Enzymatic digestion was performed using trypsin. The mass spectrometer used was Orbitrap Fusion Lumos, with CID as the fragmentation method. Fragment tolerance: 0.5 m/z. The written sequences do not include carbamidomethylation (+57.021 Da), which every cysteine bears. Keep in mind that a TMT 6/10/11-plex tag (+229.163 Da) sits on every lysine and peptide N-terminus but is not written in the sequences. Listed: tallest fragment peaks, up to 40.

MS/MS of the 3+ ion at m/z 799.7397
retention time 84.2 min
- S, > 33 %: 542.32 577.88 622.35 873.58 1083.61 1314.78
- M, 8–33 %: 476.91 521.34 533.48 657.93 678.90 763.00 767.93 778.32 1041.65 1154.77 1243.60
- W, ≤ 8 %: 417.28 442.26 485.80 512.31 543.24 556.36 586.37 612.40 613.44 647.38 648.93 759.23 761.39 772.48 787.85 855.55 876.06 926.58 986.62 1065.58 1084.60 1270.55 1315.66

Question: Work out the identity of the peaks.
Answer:
| m/z | ion |
|---|---|
| 417.28 | y3 +NQR |
| 647.38 | y5 +TE |
| 761.39 | y6 +N |
| 986.62 | y8 +PQ |
| 1083.61 | y9 +P |
| 542.32 | y9 2+ |
| 1243.60 | y10 +C |
| 622.35 | y10 2+ |
| 678.90 | y11 2+ +I |
| 763.00 | y13 2+ +PA |
| 556.36 | b3 +NVL |
| 772.48 | b5 +SE |
| 873.58 | b6 +T |
| 1041.65 | b8 +PA |
| 521.34 | b8 2+ |
| 1154.77 | b9 +I |
| 577.88 | b9 2+ |
| 1314.78 | b10 +C |
| 657.93 | b10 2+ |
| 876.06 | b14 2+ |
| 926.58 | b15 2+ +T |
| 1065.58 | y9-H2O |
| 533.48 | y9-H2O 2+ |
| 613.44 | y10-H2O 2+ |
| 855.55 | b6-H2O |
| 648.93 | b10-H2O 2+ |
| 1084.60 | y9 13C |
| 1315.66 | b10 13C |

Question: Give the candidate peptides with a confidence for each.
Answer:
#1 NVLSETPAICPPQNTENQR, probability 99%

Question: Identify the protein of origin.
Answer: WD repeat and HMG-box DNA-binding protein 1 (WDHD1, O75717), residues 999 to 1017.